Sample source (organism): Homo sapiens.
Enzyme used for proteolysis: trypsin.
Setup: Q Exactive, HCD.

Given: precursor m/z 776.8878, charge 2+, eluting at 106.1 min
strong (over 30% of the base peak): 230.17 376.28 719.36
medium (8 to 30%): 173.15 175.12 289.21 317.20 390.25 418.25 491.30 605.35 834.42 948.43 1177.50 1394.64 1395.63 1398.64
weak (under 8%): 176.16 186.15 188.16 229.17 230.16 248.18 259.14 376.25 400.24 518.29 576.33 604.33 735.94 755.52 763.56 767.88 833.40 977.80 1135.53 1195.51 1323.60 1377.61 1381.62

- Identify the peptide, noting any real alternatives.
  (+229.16)-STWDNDNDK(+229.16)
Posterior probability: 0.99

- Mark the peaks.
  tag ion = 230.17, a1 = 289.21, b1 = 317.20, y1 = 376.28, a2 = 390.25, b2-H2O = 400.24, b2 = 418.25, y2 = 491.30, a3 = 576.33, b3 = 604.33, y3 = 605.35, b4 = 719.36, precursor-H2O++ = 767.88, b5 = 833.40, y5 = 834.42, b6 = 948.43, y7 = 1135.53, b8 = 1177.50

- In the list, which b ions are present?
  b1, b2, b3, b4, b5, b6 and b8.

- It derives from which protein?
  Fibrinogen gamma chain (FGG, P02679), residues 339 to 347.

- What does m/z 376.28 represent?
  The peak at m/z 376.28 comes from y1, that is, the last residue (K), charge 1+.